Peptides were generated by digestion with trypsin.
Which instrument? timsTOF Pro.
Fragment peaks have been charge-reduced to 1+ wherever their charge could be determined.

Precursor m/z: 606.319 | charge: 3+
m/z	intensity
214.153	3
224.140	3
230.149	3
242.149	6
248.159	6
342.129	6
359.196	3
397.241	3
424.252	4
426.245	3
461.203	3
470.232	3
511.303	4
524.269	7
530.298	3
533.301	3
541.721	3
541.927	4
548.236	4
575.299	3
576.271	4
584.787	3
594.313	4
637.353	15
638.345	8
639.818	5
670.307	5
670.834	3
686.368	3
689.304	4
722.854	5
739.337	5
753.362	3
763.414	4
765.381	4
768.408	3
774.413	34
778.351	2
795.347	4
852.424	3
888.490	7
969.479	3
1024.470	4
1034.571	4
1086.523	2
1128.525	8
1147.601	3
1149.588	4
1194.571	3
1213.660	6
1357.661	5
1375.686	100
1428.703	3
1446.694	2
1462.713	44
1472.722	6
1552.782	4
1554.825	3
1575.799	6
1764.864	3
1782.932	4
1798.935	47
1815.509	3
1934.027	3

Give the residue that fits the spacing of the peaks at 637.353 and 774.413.
The gap equals 137.060 and corresponds to histidine (H), which has a residue mass of 137.059.

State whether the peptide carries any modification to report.
Nope.

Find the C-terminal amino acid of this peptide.
Lysine [K].

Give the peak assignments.
y2 +TK 248.159; y4 +FE 524.269; y5 +L 637.353; y6 +H 774.413; y8 +FL 1034.571; y9 +D 1149.588; y9^2+ 575.299; y10^2+ +E 639.818; y11 +P 1375.686; y12 +S 1462.713; y13 +L 1575.799; b2 +QL 242.149; y2-18 230.149; y11-18 1357.661; y12-18^2+ 722.854; b2-18 224.140; b4-18 424.252; b7-18 765.381; a2 214.153; int. PED 342.129; int. FLHL 511.303; int. PEDFLH 739.337

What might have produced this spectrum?
QLLSPEDFLHLFETK (confident, 99%)

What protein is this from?
GTP-binding protein 10 (Gtpbp10, Q8K013), residues 295 to 309.

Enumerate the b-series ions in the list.
b2.

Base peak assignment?
You are looking at y11 at m/z 1375.686, which corresponds to the last 11 residues (PEDFLHLFETK), charge 1+.